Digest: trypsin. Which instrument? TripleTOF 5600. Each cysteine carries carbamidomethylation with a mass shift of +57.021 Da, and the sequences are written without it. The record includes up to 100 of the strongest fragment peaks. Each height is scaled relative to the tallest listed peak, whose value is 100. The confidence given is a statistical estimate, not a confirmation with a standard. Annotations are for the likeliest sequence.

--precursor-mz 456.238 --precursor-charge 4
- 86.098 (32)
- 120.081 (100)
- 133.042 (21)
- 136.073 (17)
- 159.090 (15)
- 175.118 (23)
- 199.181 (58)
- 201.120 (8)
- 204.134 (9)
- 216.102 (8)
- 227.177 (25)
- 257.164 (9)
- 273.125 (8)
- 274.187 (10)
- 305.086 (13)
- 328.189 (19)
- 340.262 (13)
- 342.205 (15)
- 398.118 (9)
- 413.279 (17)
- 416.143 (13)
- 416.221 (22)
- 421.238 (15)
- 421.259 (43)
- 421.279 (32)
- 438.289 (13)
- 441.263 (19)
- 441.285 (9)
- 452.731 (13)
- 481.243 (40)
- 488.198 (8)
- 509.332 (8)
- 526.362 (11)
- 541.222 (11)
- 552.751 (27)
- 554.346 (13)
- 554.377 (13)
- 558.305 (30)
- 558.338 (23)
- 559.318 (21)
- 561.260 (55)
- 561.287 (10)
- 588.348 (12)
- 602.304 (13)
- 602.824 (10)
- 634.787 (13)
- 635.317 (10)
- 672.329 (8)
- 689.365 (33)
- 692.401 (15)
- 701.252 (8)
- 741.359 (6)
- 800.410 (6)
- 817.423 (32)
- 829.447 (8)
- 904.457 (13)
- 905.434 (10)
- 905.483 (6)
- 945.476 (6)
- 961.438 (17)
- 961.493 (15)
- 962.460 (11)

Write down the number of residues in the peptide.
15 residues in total.

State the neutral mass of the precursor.
Mass (neutral) 1820.923 Da, computed as (m/z − 1.00728) × 4.

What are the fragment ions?
ion	m/z
y1	175.118
y2	274.187
y3	421.259
y4	558.305
y5	689.365
y6	817.423
y7	904.457
y7^2	452.731
y8	961.493
y8^2	481.243
y9^2	561.260
y10^2	634.787
b2	227.177
b3	340.262
b5	554.346
y2-NH3	257.164
y5-NH3	672.329
y9-NH3^2	552.751
a2	199.181
a5	526.362
LDV internal	328.189
ILD internal	342.205
imm. L/I	86.098
imm. F	120.081

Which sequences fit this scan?
LILDVFCGSQMHFVR, probability 99%

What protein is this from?
Glucose-6-phosphate 1-dehydrogenase (G6PD, P11413), residues 440 to 454.